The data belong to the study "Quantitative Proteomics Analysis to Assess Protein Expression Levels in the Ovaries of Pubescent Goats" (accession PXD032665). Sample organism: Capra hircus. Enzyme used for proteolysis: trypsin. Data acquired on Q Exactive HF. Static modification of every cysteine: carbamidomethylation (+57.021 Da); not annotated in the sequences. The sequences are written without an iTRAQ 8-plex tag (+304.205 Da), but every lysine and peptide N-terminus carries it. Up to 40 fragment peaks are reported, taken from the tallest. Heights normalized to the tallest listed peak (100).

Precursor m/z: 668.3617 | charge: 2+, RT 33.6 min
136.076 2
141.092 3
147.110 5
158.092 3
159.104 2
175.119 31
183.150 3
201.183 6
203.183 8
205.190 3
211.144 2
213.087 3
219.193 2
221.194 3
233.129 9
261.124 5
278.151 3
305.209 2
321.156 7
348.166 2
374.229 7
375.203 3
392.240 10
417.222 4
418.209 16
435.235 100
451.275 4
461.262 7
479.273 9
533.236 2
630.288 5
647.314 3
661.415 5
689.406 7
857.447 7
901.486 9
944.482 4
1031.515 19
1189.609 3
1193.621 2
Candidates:
#1 SSPLPDPYR, probability 0.99
Modified residues: only the fixed ones; From protein: Heparan-sulfate 6-O-sulfotransferase (HS6ST2, A0A452DY91); Species: Capra hircus
Interpreted peaks: 136.076 = Imm-Y, 158.092 = y1-17, 175.119 = y1, 183.150 = internal PL-28, 211.144 = internal PL, 213.087 = internal PD, 233.129 = internal PY-28, 261.124 = internal PY, 305.209 = cleaved tag, 321.156 = y2-17, 392.240 = b1, 417.222 = y3-18, 418.209 = y3-17, 435.235 = y3, 451.275 = a2, 461.262 = b2-18, 479.273 = b2, 533.236 = y4-17, 630.288 = y5-17, 647.314 = y5, 661.415 = a4, 689.406 = b4, 857.447 = y7, 901.486 = b6, 944.482 = y8